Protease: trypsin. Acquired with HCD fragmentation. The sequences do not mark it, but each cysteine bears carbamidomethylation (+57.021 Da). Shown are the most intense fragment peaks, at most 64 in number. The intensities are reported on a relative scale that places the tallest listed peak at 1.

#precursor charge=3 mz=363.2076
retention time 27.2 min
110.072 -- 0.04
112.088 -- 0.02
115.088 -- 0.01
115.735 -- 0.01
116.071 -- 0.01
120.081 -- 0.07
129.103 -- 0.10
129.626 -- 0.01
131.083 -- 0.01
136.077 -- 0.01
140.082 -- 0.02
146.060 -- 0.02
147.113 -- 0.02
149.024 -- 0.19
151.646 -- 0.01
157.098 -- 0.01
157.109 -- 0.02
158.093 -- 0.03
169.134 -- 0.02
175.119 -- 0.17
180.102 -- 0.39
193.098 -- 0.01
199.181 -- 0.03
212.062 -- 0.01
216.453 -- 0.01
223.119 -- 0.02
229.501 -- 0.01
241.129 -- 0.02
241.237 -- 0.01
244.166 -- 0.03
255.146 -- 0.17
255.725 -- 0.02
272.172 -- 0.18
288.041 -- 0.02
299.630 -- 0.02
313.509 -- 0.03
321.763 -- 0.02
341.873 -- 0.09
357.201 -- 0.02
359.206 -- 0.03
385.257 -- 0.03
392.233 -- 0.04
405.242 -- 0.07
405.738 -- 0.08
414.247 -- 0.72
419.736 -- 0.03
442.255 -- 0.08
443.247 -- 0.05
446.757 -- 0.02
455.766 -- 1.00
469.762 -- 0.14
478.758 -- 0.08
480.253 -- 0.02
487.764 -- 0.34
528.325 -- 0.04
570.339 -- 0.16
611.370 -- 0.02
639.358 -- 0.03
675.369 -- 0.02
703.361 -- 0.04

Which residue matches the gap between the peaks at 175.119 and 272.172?
Gap 97.053: proline (P), residue mass 97.053.

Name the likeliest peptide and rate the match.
{"LM(ox)TRGQLPR": "99%"}

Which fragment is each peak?
y8-CH4SO++ at 455.766, y7++ at 414.247, y8++ at 487.764, y2 at 272.172, y1 at 175.119, y2-NH3 at 255.146, y5 at 570.339, p-CH4SO+++ at 341.873, y7-NH3++ at 405.738, y8-H2O++ at 478.758, y7-H2O++ at 405.242, b6 at 703.361, y3 at 385.257, b6-CH4SO at 639.358, y1-NH3 at 158.093, p-H2O+++ at 357.201, y1-H2O at 157.109, Imm-R-NH3 at 112.088

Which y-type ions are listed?
y1, y2, y3, y5, y7 and y8.

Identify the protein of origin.
Oncostatin-M (OSM, P13725), residues 244 to 252.

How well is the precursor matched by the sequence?
Since the calculated m/z is 363.2062, the error works out to +3.8 ppm.